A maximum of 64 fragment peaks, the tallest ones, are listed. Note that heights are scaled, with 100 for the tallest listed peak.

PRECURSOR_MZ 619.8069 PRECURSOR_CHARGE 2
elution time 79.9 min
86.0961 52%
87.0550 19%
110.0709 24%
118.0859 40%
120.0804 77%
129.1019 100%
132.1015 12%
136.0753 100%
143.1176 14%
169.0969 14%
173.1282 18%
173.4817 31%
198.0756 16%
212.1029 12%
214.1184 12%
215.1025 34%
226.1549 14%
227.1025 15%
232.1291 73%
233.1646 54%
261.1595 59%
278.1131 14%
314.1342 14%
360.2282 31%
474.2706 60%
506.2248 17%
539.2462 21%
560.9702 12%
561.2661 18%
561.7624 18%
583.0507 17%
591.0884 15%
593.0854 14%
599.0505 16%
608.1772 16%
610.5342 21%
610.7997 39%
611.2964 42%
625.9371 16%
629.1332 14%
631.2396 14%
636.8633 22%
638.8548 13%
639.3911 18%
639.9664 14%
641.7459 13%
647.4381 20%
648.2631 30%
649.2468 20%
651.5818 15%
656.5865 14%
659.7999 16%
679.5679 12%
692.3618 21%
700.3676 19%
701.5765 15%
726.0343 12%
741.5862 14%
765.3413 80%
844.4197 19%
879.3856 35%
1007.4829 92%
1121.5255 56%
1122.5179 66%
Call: FLVNPESGYNV
Assignment confidence: high
Modified residues: none
Formula: C57H83N13O18
Calculated mass: 1237.5979 Da
Intensity explained: 59%
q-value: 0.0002
Protein: Actin-related protein 2/3 complex subunit 2 (ARPC2, O15144)
Stretches of unproven order: F1-L2, P5-E6, S7-G8
Peaks accounted for: 86.0961 [Imm-L/I], 87.0550 [Imm-N], 118.0859 [y(1)], 120.0804 [Imm-F], 136.0753 [Imm-Y], 212.1029 [NP internal], 214.1184 [y(2)-H2O], 215.1025 [y(2)-NH3], 227.1025 [PE internal], 232.1291 [y(2)], 233.1646 [a(2)], 261.1595 [b(2)], 278.1131 [YN internal], 314.1342 [PES internal], 360.2282 [b(3)], 474.2706 [b(4)], 539.2462 [y(5)], 610.7997 [p-H2O++], 611.2964 [p-NH3++], 648.2631 [PESGYN internal], 700.3676 [b(6)], 765.3413 [y(7)], 844.4197 [b(8)], 879.3856 [y(8)], 1007.4829 [b(9)], 1121.5255 [b(10)]

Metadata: The biological source of the sample is Homo sapiens. The sample: run type: fraction series; strain: SK-N-MC expressing HLA-A*02:01; material: cells; health: Ewing sarcoma; treatment: interferon gamma; dose: 100 IU/mL; time: 24 h; extract: HLA class I peptides (bb7.2 immunoprecipitation); fraction: 1. Digestion: none; peptides measured without protease treatment. Fragmentation: HCD; instrument: Orbitrap Fusion.